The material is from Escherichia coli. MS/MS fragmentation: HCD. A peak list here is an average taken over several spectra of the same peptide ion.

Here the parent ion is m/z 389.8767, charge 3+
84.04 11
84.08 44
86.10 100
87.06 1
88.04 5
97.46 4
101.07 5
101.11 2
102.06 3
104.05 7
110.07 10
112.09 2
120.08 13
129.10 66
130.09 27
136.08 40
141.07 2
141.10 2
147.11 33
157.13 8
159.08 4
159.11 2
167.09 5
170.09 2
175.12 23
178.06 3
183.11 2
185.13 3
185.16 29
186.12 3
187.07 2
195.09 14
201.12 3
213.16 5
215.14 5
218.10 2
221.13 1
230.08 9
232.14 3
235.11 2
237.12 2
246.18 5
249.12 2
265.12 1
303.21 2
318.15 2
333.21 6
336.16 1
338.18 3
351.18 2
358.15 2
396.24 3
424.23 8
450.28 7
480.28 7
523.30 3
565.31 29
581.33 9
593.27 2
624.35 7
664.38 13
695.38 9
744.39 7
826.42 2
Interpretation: TKGHYTFSVK 0.99
PTMs: none; Molecular formula: C54H82N14O15
Matched peaks: 84.08 (immonium K-NH3); 101.11 (immonium K); 110.07 (immonium H); 120.08 (immonium F); 129.10 (y1-H2O+); 130.09 (y1-NH3+); 136.08 (immonium Y); 147.11 (y1+); 246.18 (y2+); 318.15 (int. TFS-H2O); 333.21 (y3+); 336.16 (int. TFS); 358.15 (int. GHY); 396.24 (a4+); 424.23 (b4+); 480.28 (y4+); 581.33 (y5+); 744.39 (y6+)